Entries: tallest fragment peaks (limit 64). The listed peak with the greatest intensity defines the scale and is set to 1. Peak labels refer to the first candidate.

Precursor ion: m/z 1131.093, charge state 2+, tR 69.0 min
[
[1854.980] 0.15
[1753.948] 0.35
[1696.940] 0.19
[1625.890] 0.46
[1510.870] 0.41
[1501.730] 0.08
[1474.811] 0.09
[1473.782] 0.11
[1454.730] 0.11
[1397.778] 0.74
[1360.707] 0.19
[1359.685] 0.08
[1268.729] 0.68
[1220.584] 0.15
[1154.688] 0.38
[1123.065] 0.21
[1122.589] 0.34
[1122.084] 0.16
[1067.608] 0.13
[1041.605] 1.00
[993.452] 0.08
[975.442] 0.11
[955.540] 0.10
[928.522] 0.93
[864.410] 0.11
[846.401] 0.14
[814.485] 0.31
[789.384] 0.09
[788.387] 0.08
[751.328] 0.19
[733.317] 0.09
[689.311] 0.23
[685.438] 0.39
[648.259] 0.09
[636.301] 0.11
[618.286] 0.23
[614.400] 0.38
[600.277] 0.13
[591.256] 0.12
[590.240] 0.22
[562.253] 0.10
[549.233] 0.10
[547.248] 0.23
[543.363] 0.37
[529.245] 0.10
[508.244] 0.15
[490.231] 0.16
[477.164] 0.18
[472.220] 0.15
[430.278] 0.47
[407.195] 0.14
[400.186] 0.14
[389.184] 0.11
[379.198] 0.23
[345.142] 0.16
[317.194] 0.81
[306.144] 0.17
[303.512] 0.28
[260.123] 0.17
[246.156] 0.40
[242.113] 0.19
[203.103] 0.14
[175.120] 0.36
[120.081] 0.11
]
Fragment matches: y1 +R = 175.120 | y2 +A = 246.156 | y3 +A = 317.194 | y4 +L = 430.278 | y5 +L = 543.363 | y6 +A = 614.400 | y7 +A = 685.438 | y8 +E = 814.485 | y9 +N = 928.522 | y10 +L = 1041.605 | y11 +L = 1154.688 | y12 +N = 1268.729 | y13 +E = 1397.778 | y14 +L = 1510.870 | y15 +D = 1625.890 | y16 +A = 1696.940 | y17 +G = 1753.948 | y18 +T = 1854.980 | b2 +TT = 203.103 | b3 +G = 260.123 | b4 +F = 407.195 | b5 +T = 508.244 | b7 +GA = 636.301 | b8 +D = 751.328 | b9 +L = 864.410 | b10 +E = 993.452 | b12 +NL = 1220.584 | b3-H2O = 242.113 | b4-H2O = 389.184 | b5-H2O = 490.231 | b6-H2O = 547.248 | b7-H2O = 618.286 | b8-H2O = 733.317 | b9-H2O = 846.401 | b10-H2O = 975.442 | a4 = 379.198 | precursor-H2O 2+ = 1122.084 | precursor-NH3 2+ = 1122.589 | internal-TGF = 306.144 | internal-TGAD = 345.142 | Imm-F = 120.081
Best match: TTGFTGADLENLLNEAALLAAR (99%)
Chemical formula: C98H161N27O34
Monoisotopic mass: 2260.1699 Da
Intensity explained: 80%
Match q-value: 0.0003
Measured neutral mass: 2260.171 Da

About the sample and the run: Organism of origin: Cohnella sp. Conditions of this sample: strain: 56 VKM B-36720; genome: JAZDQE000000000; material: culture supernatant (secretome); extract: in-gel tryptic digest. The sample was digested using trypsin. MS/MS on Q Exactive HF, fragmentation by HCD.